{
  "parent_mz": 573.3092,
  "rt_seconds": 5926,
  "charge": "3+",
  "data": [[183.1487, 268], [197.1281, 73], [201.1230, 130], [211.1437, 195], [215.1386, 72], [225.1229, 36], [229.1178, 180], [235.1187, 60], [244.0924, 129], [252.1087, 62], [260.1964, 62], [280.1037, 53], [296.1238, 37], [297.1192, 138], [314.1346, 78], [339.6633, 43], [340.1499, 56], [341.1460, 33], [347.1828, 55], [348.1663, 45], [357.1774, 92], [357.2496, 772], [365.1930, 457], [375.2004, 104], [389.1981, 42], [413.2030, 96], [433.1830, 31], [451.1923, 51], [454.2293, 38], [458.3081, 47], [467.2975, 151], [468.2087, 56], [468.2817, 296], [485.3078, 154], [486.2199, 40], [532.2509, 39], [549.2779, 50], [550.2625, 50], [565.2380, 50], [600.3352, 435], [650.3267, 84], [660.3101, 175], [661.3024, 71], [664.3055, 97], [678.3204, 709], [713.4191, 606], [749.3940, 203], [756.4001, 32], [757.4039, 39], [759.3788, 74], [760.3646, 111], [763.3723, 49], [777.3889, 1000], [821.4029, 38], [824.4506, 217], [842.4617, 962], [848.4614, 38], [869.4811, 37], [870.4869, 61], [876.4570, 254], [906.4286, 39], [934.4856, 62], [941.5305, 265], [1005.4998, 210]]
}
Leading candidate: INHPSEVVELDQPIK
Assignment confidence: 0.99
Alternatives: none found
Formula: C76H124N20O25 | Theoretical neutral mass: 1716.9046 Da | Precursor error: +0.7 ppm | Bonds covered: 10 of 14 | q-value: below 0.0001 | Residues the ladder does not order: I1-H3, P4-S5, I14-K15
Assigned peaks: b7 (777.3889), y7 (842.4617), y3 (357.2496), b6 (678.3204), y6 (713.4191), b3 (365.1930), y5 (600.3352), y4-NH3 (468.2817), int(PI-CO) (183.1487), y8 (941.5305), b8 (876.4570), y7-H2O (824.4506), b9 (1005.4998), a7 (749.3940), int(PI) (211.1437), int(EV) (229.1178), b6-H2O (660.3101), y4 (485.3078), y4-H2O (467.2975), int(EV-CO) (201.1230), int(DQ) (244.0924), b7-NH3 (760.3646), int(PSEV) (413.2030), int(LDQ) (357.1774), a6 (650.3267), int(PSE) (314.1346), b7-H2O (759.3788), y2 (260.1964), int(NH) (252.1087), int(HP) (235.1187), b3-H2O (347.1828), int(HPSE) (451.1923), b5 (549.2779), b3-NH3 (348.1663), b6(2+) (339.6633), b7(2+) (389.1981), int(ELDQ) (486.2199), b5-NH3 (532.2509), a8 (848.4614), int(LDQP) (454.2293), int(PSE-H2O) (296.1238), int(DQP) (341.1460)

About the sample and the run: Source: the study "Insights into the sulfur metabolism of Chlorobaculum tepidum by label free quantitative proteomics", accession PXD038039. Sample from Chlorobaculum tepidum TLS. The sample: material: whole cell lysate; time: 40 hours post incubation. Proteins were proteolysed with trypsin. The fragmentation method was HCD.